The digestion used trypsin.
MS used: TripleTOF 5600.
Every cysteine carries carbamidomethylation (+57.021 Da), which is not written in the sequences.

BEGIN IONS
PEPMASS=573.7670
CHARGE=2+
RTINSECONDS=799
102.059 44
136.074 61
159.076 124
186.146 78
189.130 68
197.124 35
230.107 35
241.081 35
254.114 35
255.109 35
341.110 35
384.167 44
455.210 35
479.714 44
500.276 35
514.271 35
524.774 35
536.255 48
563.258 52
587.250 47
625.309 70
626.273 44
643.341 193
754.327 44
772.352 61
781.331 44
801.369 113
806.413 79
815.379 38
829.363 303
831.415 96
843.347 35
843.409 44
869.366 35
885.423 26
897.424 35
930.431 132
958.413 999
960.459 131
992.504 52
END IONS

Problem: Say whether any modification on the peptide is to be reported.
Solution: Negative.

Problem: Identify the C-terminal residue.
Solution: G, that is, glycine.

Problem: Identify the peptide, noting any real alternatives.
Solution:
#1 DAEDRLEELG 99%

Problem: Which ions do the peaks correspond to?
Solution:
159.076,a2
479.714,b8++
536.255,b9++
587.250,b5
801.369,a7
829.363,b7
831.415,y7
958.413,b8
960.459,y8